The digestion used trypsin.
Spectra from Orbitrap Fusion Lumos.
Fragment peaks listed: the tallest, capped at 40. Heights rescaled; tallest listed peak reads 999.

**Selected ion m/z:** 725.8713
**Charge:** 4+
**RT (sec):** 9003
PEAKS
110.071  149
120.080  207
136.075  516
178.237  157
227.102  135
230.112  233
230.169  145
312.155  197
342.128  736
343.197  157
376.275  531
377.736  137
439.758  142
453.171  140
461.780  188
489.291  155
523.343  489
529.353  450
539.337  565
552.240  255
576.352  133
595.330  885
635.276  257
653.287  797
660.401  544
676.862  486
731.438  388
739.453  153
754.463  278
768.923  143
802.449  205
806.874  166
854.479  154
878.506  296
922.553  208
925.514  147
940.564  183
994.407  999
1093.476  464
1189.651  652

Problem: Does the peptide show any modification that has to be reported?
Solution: Yes, list a TMT 6/10/11-plex tag on K24.

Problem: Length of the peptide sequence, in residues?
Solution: 24 residues in total.

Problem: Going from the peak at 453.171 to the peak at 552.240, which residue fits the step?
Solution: The separation is 99.069, consistent with valine (V) at residue mass 99.068.

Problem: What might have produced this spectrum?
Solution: HGEEVTPEDVLSAAIYPDVFAHFK[+229.1629]
Certainty: confident, 99%

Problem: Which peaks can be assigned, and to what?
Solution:
- 110.071: H immonium
- 120.080: F immonium
- 136.075: Y immonium
- 227.102: int. PE
- 230.112: int. SAA
- 230.169: whole tag
- 312.155: int. PDV
- 342.128: int. PED
- 343.197: int. LSAA
- 376.275: y1
- 439.758: y5^2+
- 453.171: b4
- 489.291: y6^2+
- 523.343: y2
- 552.240: b5
- 595.330: y8^2+
- 635.276: b6-18
- 653.287: b6
- 660.401: y3
- 676.862: y9^2+
- 731.438: y4
- 768.923: y11^2+
- 878.506: y5
- 994.407: b9
- 1093.476: b10
- 1189.651: y8

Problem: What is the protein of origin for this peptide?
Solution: pyruvate carboxylase (PC, A0ABI8ASF2), residues 1063 to 1086.

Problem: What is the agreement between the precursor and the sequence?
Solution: The computed m/z is 725.8722; the error is therefore -1.2 ppm.